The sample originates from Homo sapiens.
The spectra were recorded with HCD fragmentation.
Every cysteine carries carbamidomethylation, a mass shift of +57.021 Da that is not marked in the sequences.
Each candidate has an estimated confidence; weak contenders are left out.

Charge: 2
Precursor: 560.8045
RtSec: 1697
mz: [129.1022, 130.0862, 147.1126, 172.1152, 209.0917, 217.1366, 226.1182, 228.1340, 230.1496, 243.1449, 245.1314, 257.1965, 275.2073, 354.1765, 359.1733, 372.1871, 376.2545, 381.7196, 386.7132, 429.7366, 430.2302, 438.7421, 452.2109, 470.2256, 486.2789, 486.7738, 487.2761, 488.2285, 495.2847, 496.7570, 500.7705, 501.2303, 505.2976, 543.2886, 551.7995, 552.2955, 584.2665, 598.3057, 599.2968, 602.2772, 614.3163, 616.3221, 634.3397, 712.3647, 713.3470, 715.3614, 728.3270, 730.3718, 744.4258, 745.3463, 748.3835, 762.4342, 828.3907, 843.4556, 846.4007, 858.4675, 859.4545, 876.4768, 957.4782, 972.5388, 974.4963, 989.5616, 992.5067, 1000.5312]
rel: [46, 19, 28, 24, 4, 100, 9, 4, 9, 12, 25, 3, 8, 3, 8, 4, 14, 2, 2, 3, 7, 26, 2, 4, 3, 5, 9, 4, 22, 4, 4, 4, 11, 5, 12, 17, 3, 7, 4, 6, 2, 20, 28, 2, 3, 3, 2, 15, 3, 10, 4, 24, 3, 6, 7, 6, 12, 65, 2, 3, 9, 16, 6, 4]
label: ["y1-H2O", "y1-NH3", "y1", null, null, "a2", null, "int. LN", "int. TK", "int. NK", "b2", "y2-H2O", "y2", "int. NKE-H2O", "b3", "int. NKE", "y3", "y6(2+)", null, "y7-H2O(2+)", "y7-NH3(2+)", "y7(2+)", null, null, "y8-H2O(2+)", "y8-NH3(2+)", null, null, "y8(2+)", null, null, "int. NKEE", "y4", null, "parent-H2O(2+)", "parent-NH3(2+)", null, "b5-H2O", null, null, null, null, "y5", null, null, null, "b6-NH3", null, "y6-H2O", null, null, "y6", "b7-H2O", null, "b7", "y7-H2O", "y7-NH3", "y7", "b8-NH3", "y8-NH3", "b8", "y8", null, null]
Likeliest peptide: MLNKEETKK
Reliability: 0.99
Modifications: none | Mass error: -1.2 ppm | Intensity explained: 79% | Bonds covered: 8 of 8 | Protein's organism: Homo sapiens